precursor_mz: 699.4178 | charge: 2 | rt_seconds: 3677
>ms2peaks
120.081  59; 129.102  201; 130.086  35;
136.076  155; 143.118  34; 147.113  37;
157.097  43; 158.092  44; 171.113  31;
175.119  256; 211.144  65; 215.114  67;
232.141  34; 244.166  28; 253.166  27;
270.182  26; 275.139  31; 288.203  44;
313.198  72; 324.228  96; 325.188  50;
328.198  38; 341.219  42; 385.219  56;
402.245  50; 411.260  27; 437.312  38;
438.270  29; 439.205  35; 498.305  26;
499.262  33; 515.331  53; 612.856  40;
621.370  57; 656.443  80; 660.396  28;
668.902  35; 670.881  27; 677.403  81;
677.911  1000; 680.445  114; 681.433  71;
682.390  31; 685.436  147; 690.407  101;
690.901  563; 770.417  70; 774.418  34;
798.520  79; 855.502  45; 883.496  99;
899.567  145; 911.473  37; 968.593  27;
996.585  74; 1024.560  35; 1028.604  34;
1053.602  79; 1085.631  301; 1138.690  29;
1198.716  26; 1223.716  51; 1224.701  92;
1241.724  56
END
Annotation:
  175.119 y1
  232.141 y2
  402.245 y4
  515.331 y5
  685.436 y7
  798.520 y8
  899.567 y9
  1028.604 y10
  1085.631 y11
  1241.724 y12
  621.370 y12^2+
  157.097 b1
  313.198 b2
  499.262 b4
  770.417 b7
  883.496 b8
  996.585 b9
  1053.602 b10
  1223.716 b12
  158.092 y1-NH3
  215.114 y2-NH3
  328.198 y3-NH3
  385.219 y4-NH3
  498.305 y5-NH3
  1224.701 y12-NH3
  612.856 y12-NH3^2+
  129.102 a1
  855.502 a8
  968.593 a9
  690.407 precursor-H2O^2+
  690.901 precursor-NH3^2+
  143.118 internal LG-CO
  171.113 internal LG
  341.219 internal GIIG
Proposed sequence: (+43.01)-IRGETLGIIGLGR, 99%
Mods: carbamylation on the N-terminus
Error: +4.3 ppm
Intensity explained: 57%
Bonds covered: 12 of 12
Organism: Homo sapiens
Order not shown by the fragments: none

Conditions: The sample analysed here came from Homo sapiens. Sample details: clinical group: histologically normal; time: adult; material: natural killer cells; extract: basic reversed-phase peptide fractionation; method: basic reversed-phase fractionation, LTQ Orbitrap Elite; fraction: 26. Enzyme used for proteolysis: trypsin. Peptide fragmentation: HCD.